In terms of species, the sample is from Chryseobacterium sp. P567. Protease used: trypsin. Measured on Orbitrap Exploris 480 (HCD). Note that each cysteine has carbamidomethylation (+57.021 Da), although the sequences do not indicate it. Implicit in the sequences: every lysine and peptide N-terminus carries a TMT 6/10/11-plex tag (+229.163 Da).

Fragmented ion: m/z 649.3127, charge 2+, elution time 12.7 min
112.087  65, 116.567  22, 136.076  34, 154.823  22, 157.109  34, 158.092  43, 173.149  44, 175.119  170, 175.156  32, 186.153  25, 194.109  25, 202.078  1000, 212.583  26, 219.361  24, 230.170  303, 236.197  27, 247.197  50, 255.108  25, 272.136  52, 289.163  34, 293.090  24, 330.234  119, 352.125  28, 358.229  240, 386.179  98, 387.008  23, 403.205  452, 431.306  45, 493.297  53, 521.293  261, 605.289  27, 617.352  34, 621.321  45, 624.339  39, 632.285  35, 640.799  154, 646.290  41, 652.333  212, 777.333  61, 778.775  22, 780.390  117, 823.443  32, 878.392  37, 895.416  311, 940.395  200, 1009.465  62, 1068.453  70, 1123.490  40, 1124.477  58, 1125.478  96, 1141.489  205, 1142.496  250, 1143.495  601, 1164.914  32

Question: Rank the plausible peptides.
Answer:
1. QYMQDNNR (confidence 99%)

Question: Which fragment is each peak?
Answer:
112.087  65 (imm. R-NH3), 116.567  22 (?), 136.076  34 (imm. Y), 154.823  22 (?), 157.109  34 (y1-H2O), 158.092  43 (y1-NH3), 173.149  44 (?), 175.119  170 (y1), 175.156  32 (?), 186.153  25 (?), 194.109  25 (?), 202.078  1000 (?), 212.583  26 (?), 219.361  24 (?), 230.170  303 (whole tag), 236.197  27 (?), 247.197  50 (?), 255.108  25 (?), 272.136  52 (y2-NH3), 289.163  34 (y2), 293.090  24 (?), 330.234  119 (a1), 352.125  28 (?), 358.229  240 (b1), 386.179  98 (y3-NH3), 387.008  23 (?), 403.205  452 (y3), 431.306  45 (?), 493.297  53 (a2), 521.293  261 (b2), 605.289  27 (?), 617.352  34 (?), 621.321  45 (?), 624.339  39 (a3), 632.285  35 (?), 640.799  154 (precursor-NH3++), 646.290  41 (y5), 652.333  212 (b3), 777.333  61 (y6), 778.775  22 (?), 780.390  117 (b4), 823.443  32 (?), 878.392  37 (b5-NH3), 895.416  311 (b5), 940.395  200 (y7), 1009.465  62 (b6), 1068.453  70 (?), 1123.490  40 (?), 1124.477  58 (?), 1125.478  96 (?), 1141.489  205 (?), 1142.496  250 (?), 1143.495  601 (?), 1164.914  32 (?)